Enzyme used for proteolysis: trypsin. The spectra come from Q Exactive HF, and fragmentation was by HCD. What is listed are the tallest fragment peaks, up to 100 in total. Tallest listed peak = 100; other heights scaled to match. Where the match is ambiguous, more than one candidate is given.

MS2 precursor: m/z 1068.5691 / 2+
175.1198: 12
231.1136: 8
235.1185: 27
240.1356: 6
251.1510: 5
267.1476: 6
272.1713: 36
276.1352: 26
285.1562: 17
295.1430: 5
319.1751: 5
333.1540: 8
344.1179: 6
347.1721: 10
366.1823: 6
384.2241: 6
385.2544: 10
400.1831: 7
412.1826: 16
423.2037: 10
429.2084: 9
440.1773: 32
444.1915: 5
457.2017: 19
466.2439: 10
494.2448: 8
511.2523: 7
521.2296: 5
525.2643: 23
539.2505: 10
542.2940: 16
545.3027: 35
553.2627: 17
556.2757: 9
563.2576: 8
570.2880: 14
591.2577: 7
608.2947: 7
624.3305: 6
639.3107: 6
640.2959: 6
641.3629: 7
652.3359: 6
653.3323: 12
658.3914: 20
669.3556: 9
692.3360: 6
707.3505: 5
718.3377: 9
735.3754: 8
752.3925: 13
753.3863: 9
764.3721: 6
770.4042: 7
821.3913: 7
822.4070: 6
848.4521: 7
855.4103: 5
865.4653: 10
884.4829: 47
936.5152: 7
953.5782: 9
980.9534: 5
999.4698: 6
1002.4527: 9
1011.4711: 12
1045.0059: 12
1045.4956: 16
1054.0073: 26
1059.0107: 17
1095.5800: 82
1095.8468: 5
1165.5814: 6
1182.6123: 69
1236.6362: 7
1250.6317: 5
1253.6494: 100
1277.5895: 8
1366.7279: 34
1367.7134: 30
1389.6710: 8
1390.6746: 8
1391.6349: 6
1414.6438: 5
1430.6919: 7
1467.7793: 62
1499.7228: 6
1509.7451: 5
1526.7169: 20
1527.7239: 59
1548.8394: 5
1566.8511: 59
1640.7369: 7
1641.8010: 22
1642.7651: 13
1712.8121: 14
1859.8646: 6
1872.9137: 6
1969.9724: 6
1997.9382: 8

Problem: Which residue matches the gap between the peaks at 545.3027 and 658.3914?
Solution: gap=113.0887; residue=leucine or isoleucine (L/I); residue mass=113.0841

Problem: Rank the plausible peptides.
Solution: IGDNGIVTIASPNPEIGQNVK
Probability: 0.99

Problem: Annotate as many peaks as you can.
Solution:
internal NGI 285.16
internal GDNG 344.12
internal NGIV 384.22
b(4) 400.18
a(5) 429.21
b(5)-NH3 440.18
b(5) 457.20
internal PEIGQ 525.26
a(6) 542.29
y(5) 545.30
b(6)-NH3 553.26
b(6) 570.29
internal PEIGQN 639.31
y(6)-NH3 641.36
b(7)-NH3 652.34
y(6) 658.39
b(7) 669.36
b(8)-H2O 752.39
b(8) 770.40
y(8) 884.48
b(10)-H2O 936.52
y(10) 1095.58
y(11)-NH3 1165.58
y(11) 1182.61
y(12) 1253.65
y(13) 1366.73
y(14) 1467.78
y(15)-H2O 1548.84
y(15) 1566.85

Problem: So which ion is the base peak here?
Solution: The peak at m/z 1253.6494 belongs to y(12), i.e. the last 12 residues (ASPNPEIGQNVK), charge 1+.

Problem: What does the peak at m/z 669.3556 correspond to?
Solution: The signal at m/z 669.3556 is annotated b(7): the first 7 residues (IGDNGIV), charge 1+.

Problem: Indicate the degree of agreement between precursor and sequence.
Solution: Calculated m/z: 1068.5684; error: +0.7 ppm.